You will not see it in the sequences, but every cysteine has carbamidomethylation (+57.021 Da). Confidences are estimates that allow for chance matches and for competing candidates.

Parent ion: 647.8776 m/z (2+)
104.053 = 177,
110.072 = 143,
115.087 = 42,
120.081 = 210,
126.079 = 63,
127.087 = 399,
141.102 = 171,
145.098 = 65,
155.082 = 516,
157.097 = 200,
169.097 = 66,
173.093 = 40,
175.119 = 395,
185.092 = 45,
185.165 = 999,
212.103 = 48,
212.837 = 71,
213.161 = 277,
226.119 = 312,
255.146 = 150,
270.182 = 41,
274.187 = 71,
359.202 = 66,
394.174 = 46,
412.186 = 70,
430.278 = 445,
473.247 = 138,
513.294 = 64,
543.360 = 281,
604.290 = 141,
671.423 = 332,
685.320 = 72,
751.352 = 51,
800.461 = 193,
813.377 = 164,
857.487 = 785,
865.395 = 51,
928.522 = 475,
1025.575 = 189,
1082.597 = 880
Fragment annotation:
| m/z | ion |
|---|---|
| 175.119 | y1 +R |
| 274.187 | y2 +V |
| 430.278 | y4 +GV |
| 543.360 | y5 +I |
| 671.423 | y6 +Q |
| 800.461 | y7 +E |
| 857.487 | y8 +G |
| 928.522 | y9 +A |
| 1025.575 | y10 +P |
| 513.294 | y10²⁺ |
| 1082.597 | y11 +G |
| 213.161 | b2 +LV |
| 270.182 | b3 +G |
| 185.165 | a2 |
| 127.087 | internal GP-CO |
| 141.102 | internal PA-CO |
| 155.082 | internal GP |
| 157.097 | internal VG |
| 169.097 | internal PA |
| 226.119 | internal GPA |
Candidates, best first:
#1 LVGPAGEQIGVVR (confidence 99%)
Modified residues: none
Molecular formula: C57H99N17O17
Theoretical neutral mass: 1293.7405 Da
Precursor error: +0.1 ppm
Bonds covered: 10 of 12
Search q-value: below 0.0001
From protein: Translation initiation factor IF-3 (infC, A0AAD3X251)
Position in protein: 17-29
Measured neutral mass: 1293.741 Da
Residues whose order the peaks leave open: L1-V2, G10-V11

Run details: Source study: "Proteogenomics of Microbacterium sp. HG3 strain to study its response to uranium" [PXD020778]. Sample species: Microbacterium sp. Sample details: strain: HG3. Enzyme used for proteolysis: trypsin. MS used: Q Exactive HF.